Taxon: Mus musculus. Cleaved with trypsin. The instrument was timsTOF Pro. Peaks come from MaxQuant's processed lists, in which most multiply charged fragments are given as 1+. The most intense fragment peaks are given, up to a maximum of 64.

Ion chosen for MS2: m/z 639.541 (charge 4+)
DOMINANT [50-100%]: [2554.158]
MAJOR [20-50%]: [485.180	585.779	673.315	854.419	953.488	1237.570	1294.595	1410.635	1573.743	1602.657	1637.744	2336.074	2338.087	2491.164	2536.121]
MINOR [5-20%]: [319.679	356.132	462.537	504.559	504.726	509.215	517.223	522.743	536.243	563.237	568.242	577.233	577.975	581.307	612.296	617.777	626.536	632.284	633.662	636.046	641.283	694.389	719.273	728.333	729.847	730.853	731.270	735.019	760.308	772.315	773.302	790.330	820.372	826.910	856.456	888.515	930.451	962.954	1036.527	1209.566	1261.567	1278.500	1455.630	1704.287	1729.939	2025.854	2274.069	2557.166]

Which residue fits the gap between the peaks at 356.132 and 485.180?
Gap 129.048: glutamate (E), residue mass 129.043.

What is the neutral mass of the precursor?
2554.135 Da [(m/z − 1.00728) × 4].

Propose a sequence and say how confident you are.
SMHEFSAKDIDGHM(+15.99)VC(+57.02)LDKYR [firm]

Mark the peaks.
| m/z | ion |
|---|---|
| 581.307 | y4 |
| 694.389 | y5 |
| 854.419 | y6 |
| 953.488 | y7 |
| 1237.570 | y9 |
| 1294.595 | y10 |
| 1637.744 | y13 |
| 356.132 | b3 |
| 485.180 | b4 |
| 719.273 | b6 |
| 790.330 | b7 |
| 517.223 | b9++ |
| 1261.567 | b11 |
| 1455.630 | b13 |
| 728.333 | b13++ |
| 1602.657 | b14 |
| 1036.527 | y8-CH4SO |
| 1573.743 | y13-CH4SO |
| 772.315 | b7-H2O |

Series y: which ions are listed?
y4, y5, y6, y7, y9, y10 and y13.